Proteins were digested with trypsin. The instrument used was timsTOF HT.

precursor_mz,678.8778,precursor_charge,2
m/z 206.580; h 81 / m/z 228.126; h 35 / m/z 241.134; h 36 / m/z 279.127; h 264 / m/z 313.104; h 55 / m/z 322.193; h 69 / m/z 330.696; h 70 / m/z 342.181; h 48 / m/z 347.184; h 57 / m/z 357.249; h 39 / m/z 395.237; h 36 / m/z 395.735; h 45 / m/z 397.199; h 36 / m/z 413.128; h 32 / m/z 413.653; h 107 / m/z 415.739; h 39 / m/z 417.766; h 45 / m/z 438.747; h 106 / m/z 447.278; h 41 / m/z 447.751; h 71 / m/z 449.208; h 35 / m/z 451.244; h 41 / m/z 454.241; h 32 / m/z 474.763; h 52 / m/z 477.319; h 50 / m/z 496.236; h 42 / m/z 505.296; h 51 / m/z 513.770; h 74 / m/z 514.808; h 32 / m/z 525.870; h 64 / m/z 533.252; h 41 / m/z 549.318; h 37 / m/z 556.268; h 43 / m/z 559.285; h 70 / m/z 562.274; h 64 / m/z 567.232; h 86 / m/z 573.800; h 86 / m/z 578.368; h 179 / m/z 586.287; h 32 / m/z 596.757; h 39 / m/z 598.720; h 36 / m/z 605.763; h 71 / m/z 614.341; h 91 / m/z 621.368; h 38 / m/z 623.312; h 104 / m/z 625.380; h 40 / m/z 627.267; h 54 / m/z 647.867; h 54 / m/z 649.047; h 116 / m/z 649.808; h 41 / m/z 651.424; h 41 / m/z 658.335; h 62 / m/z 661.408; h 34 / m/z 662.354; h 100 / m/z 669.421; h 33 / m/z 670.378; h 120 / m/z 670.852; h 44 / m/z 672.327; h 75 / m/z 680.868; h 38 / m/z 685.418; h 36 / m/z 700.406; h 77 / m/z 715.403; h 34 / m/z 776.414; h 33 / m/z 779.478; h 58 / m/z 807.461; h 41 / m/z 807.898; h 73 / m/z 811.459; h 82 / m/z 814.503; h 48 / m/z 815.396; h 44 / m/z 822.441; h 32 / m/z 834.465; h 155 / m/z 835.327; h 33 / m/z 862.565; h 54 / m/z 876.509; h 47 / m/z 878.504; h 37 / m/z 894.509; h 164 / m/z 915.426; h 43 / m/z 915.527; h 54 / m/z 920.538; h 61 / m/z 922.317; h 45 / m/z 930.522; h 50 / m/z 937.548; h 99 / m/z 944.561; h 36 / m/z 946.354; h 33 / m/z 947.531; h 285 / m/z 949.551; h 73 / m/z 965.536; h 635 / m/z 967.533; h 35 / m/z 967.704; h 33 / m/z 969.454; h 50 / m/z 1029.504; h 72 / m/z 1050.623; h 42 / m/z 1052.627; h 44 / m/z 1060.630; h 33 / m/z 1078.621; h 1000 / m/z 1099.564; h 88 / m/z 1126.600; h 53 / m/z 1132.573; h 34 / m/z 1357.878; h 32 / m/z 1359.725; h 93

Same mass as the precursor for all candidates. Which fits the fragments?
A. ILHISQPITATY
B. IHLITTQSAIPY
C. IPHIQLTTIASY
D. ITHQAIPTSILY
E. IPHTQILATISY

Selected: B, IHLITTQSAIPY.

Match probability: 98%
Peak labels:
- b7-H2O++, 395.24
- b8-H2O++, 438.75
- b8++, 447.75
- b9-NH3++, 474.76
- b4, 477.32
- b5, 578.37
- b6-H2O, 661.41
- p-NH3++, 670.38
- a7, 779.48
- b7, 807.46
- b8-H2O, 876.51
- b8, 894.51
- a9, 937.55
- b9-H2O, 947.53
- b9, 965.54
- a10, 1050.62
- b10-H2O, 1060.63
- b10, 1078.62